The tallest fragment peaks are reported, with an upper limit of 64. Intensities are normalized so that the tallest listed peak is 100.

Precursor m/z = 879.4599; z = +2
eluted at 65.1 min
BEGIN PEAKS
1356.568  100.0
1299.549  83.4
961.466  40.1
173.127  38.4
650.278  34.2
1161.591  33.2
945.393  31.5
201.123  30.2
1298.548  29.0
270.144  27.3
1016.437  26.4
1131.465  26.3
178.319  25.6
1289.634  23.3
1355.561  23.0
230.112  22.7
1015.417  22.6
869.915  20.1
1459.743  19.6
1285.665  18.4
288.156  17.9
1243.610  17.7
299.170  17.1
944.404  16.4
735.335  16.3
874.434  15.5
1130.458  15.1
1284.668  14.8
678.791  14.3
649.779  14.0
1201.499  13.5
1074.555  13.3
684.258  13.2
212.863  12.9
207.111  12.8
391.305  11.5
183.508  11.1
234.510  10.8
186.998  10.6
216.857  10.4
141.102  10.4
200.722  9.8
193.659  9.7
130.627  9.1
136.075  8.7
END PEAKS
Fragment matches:
874.434 → y10
961.466 → y11 +S
1074.555 → y12 +L
1161.591 → y13 +S
1289.634 → y14 +Q
1459.743 → y16 +GL
299.170 → b3 +NAL
What it could be:
#1 NALGLQSLSGGLGGETGAR	0.90
Calculated monoisotopic mass: 1756.9068 Da
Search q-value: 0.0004
Source protein: Cell wall surface anchor family protein (FGENESH: predicted gene_7.376, A0A0K3CI00)
Residues: 766-784
Taxon: Rhodotorula toruloides
Precursor neutral mass: 1756.905 Da

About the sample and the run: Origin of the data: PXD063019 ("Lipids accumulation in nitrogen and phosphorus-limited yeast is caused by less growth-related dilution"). The study covers Yarrowia lipolytica and Rhodotorula toruloides. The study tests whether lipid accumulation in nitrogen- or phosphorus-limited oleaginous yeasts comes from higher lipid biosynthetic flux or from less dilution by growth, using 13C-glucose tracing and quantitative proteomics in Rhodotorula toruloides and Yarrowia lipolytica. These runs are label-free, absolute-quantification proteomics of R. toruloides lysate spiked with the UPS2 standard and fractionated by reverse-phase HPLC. Sample details: strain: IFO0880; material: cells; method: label-free data-dependent acquisition, Orbitrap Fusion Lumos. The digestion used trypsin. Fragmentation: HCD.